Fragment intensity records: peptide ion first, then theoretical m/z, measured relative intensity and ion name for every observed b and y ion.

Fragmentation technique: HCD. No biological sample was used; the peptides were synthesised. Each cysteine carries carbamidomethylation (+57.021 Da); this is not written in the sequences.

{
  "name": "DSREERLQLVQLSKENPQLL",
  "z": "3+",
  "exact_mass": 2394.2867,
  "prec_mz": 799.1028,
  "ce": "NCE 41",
  "x": [132.102, 203.066, 245.186, 359.167, 387.180, 443.723, 470.297, 488.210, 507.752, 564.294, 613.828, 617.253, 677.857, 734.399, 777.915, 841.963, 886.438, 906.484, 963.506],
  "i": [12, 5, 9, 13, 9, 9, 10, 14, 16, 21, 37, 13, 100, 43, 59, 43, 4, 35, 26],
  "annotation": ["y1", "b2", "y2", "b3", "b6²⁺", "b7²⁺", "y4", "b4", "b8²⁺", "b9²⁺", "b10²⁺", "b5", "b11²⁺", "b12²⁺", "b13²⁺", "b14²⁺", "b7", "b15²⁺", "b16²⁺"]
}

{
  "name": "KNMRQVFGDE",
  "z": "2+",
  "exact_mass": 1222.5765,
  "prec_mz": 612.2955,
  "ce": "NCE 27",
  "x": [148.060, 243.145, 263.087, 320.109, 379.211, 452.745, 467.177, 481.255, 530.287, 658.345, 757.414, 850.405, 904.482, 961.504, 1076.531],
  "i": [100, 45, 20, 13, 7, 42, 18, 12, 58, 5, 30, 21, 12, 10, 24],
  "annotation": ["y1", "b2", "y2", "y3", "b6²⁺", "b7²⁺", "y4", "b8²⁺", "b4", "b5", "b6", "y7", "b7", "b8", "b9"]
}

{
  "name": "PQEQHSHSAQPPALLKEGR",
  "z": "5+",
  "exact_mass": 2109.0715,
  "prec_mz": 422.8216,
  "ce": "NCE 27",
  "x": [175.119, 226.119, 232.140, 282.128, 301.685, 311.139, 327.534, 334.818, 355.161, 358.227, 361.183, 377.504, 393.745, 422.688, 442.272, 466.204, 483.220, 489.278, 490.798, 501.723, 565.752, 602.362, 698.324, 715.446, 786.483, 883.536],
  "i": [3, 6, 10, 2, 2, 8, 23, 7, 4, 6, 15, 13, 10, 15, 65, 21, 3, 25, 100, 32, 29, 13, 3, 7, 8, 12],
  "annotation": ["y1", "b2", "y2", "b7³⁺", "y5²⁺", "b8³⁺", "y9³⁺", "b9³⁺", "b3", "y6²⁺", "y3", "b10³⁺", "y7²⁺", "b7²⁺", "y8²⁺", "b8²⁺", "b4", "y4", "y9²⁺", "b9²⁺", "b10²⁺", "y5", "b13²⁺", "y6", "y7", "y8"]
}

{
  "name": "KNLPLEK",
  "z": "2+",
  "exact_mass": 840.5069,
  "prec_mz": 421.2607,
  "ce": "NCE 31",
  "x": [147.113, 243.145, 276.155, 356.229, 453.282, 486.292, 566.366, 599.376, 695.409, 713.419],
  "i": [47, 7, 30, 19, 12, 100, 11, 28, 8, 49],
  "annotation": ["y1", "b2", "y2", "b3", "b4", "y4", "b5", "y5", "b6", "y6"]
}

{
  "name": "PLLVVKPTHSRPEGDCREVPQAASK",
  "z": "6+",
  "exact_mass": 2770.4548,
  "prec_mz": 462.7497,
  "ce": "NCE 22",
  "x": [147.113, 153.095, 188.613, 211.144, 234.145, 301.169, 305.182, 324.228, 329.211, 376.219, 382.529, 415.224, 423.297, 504.278, 522.365, 542.970, 573.290, 596.288, 601.330, 659.314, 724.385, 799.422],
  "i": [9, 4, 9, 14, 26, 12, 53, 7, 2, 100, 4, 8, 4, 9, 3, 19, 10, 8, 4, 1, 5, 2],
  "annotation": ["y1", "y3²⁺", "y4²⁺", "b2", "y2", "y6²⁺", "y3", "b3", "b9³⁺", "y4", "y10³⁺", "y8²⁺", "b4", "y5", "b5", "b15³⁺", "y10²⁺", "y16³⁺", "y6", "y12²⁺", "b19³⁺", "b21³⁺"]
}

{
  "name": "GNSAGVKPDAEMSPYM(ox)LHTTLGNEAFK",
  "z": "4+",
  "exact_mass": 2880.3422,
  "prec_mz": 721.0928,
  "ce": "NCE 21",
  "x": [147.113, 172.072, 259.104, 330.141, 513.746, 514.254, 546.605, 575.615, 579.266, 619.295, 622.782, 662.310, 756.682, 799.380, 819.403, 832.403, 851.410, 862.919, 875.089, 897.442, 904.100, 928.440, 980.505, 1026.485, 1134.519],
  "i": [3, 21, 13, 5, 3, 4, 12, 8, 4, 13, 10, 5, 5, 19, 75, 13, 100, 38, 41, 3, 64, 33, 3, 12, 4],
  "annotation": ["y1", "b2", "b3", "b4", "b11²⁺", "y13³⁺", "y14³⁺", "y15³⁺", "b12²⁺", "y16³⁺", "b13²⁺", "y17³⁺", "y20³⁺", "y21³⁺", "y14²⁺", "y22³⁺", "y23³⁺", "y15²⁺", "y24³⁺", "b10", "y25³⁺", "y16²⁺", "y9", "b11", "y20²⁺"]
}